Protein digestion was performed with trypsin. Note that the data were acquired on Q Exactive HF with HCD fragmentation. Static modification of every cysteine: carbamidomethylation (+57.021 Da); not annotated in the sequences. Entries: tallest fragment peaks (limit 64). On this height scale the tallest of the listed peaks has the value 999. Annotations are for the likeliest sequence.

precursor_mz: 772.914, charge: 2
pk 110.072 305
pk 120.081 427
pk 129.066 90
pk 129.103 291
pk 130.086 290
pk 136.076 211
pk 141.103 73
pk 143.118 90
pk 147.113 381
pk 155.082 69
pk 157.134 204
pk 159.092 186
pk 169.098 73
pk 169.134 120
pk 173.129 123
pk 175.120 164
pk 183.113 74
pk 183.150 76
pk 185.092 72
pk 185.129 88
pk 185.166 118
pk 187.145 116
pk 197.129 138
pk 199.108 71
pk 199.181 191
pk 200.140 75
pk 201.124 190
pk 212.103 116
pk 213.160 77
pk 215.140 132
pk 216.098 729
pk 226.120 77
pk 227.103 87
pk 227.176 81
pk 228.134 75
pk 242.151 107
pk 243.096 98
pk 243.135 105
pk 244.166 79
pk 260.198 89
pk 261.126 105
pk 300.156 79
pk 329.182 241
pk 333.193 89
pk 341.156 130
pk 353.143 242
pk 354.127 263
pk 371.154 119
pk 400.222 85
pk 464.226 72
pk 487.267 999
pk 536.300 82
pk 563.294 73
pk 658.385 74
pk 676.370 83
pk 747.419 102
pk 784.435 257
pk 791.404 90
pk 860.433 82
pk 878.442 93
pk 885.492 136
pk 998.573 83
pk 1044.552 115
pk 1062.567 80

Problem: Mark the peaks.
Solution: [(147.11, "y1"), (333.19, "y2"), (487.27, "y4"), (784.44, "y7"), (885.49, "y8"), (998.57, "y9"), (216.10, "b2"), (329.18, "b3"), (400.22, "b4"), (129.10, "y1-18"), (130.09, "y1-17"), (300.16, "int(TPT)"), (159.09, "imm. W")]

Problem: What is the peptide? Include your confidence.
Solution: TNLAM(ox)LTPTVPGWK
Assignment confidence: confident

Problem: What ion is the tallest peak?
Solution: That's y4 at m/z 487.267, in other words the last 4 residues (PGWK), charge 1+.

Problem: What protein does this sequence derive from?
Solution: Phosphoenolpyruvate carboxykinase [GTP] (pck-1, O44906, Caenorhabditis elegans), residues 309 to 322.